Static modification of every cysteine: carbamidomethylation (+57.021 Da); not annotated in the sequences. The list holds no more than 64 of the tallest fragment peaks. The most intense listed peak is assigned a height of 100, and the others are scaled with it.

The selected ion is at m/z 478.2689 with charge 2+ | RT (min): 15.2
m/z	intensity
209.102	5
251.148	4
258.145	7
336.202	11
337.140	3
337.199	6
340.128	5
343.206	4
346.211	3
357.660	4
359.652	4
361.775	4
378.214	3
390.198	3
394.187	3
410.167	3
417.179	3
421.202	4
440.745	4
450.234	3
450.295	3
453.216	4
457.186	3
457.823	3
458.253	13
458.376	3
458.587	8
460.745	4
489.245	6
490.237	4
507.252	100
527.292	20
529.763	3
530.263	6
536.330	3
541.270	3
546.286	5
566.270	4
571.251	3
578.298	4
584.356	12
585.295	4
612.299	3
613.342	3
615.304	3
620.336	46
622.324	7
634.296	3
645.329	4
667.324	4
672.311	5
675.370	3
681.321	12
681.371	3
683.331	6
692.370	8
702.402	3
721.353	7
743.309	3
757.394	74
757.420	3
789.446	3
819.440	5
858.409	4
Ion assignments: 450.23 y4; 507.25 y5; 620.34 y6; 757.39 y7; 336.20 b3; 489.25 y5-H2O; 251.15 int. HI; 258.15 int. IGS
Match: VVHIGSTSR (confidence 0.99)
Elemental formula: C40H70N14O13 | Calculated monoisotopic mass: 954.5247 Da | Precursor mass error: -1.5 ppm | Protein match: GT2 family glycosyltransferase (CCNA_02158, A0A0H3CBA3) | Location: 243-251 | Protein's organism: Caulobacter vibrioides | Neutral mass: 954.523 Da | Order not fixed by the main ion series: S6-R9

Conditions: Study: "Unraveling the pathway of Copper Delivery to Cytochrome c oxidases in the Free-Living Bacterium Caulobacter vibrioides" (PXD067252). The sample derives from Caulobacter vibrioides NA1000. Sample details: strain: NA1000; material: whole cells. Digested with trypsin. For these measurements the instrument was timsTOF Pro.